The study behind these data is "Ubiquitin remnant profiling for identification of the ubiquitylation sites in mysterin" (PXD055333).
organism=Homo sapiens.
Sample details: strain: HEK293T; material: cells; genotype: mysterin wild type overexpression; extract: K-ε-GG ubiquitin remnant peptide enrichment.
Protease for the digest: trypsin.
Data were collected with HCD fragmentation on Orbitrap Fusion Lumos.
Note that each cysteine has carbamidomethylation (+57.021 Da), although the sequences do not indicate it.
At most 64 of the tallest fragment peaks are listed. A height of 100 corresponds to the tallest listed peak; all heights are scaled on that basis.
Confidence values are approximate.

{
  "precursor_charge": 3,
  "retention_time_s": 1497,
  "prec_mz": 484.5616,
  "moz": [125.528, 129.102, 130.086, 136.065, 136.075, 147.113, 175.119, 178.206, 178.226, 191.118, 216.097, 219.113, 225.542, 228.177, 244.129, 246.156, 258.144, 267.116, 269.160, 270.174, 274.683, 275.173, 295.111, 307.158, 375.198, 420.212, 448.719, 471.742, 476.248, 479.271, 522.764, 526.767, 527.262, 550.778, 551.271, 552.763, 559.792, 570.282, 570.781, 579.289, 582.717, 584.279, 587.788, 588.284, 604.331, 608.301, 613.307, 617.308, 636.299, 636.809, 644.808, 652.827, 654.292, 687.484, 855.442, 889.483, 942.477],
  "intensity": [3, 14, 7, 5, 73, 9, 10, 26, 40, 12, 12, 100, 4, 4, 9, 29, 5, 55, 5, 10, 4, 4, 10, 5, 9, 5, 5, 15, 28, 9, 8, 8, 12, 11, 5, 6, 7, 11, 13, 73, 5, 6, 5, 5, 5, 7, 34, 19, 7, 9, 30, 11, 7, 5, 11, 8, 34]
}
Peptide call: YMSQSK(gg)HTEAR [0.99]
Formula: C59H94N20O21S
Precursor mass error: +0.5 ppm
Bonds covered: 9 of 10
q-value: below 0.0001
Precursor neutral mass: 1450.663 Da
Order not fixed by the main ion series: S3-Q4
Assigned peaks:
- y_9^2, 579.29
- imm. Y, 136.08
- a_2, 267.12
- y_5, 613.31
- y_7, 942.48
- y_10^2, 644.81
- y_2, 246.16
- y_4, 476.25
- y_7^2, 471.74
- y_9-NH3^2, 570.78
- int. SQ, 216.10
- y_8-NH3^2, 527.26
- y_9-H2O^2, 570.28
- y_6, 855.44
- y_1, 175.12
- b_2, 295.11
- y_3, 375.20
- y_8-H2O^2, 526.77
- y_10-NH3^2, 636.30
- y_5^2, 307.16